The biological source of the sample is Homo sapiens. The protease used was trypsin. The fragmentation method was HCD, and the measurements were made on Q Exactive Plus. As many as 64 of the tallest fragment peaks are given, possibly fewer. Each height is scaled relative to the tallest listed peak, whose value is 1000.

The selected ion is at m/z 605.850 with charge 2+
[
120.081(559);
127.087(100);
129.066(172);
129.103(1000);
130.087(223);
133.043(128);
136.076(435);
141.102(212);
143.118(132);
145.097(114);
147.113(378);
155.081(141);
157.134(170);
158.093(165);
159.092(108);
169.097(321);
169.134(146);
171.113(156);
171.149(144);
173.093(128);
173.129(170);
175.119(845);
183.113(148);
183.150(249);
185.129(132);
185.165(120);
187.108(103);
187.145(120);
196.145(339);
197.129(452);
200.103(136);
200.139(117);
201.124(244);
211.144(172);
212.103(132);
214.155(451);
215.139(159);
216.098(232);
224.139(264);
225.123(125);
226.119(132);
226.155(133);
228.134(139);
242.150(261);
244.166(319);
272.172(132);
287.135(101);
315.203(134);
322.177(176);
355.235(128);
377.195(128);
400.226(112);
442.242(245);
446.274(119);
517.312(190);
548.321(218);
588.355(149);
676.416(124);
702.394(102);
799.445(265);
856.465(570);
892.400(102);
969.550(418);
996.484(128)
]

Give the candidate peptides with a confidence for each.
QLLGPNAAALSR (confidence 0.99)

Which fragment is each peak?
* 175.119 = y1
* 446.274 = y4
* 517.312 = y5
* 588.355 = y6
* 702.394 = y7
* 799.445 = y8
* 400.226 = y8(2+)
* 856.465 = y9
* 969.550 = y10
* 242.150 = b2
* 355.235 = b3
* 158.093 = y1-NH3
* 224.139 = b2-H2O
* 225.123 = b2-NH3
* 214.155 = a2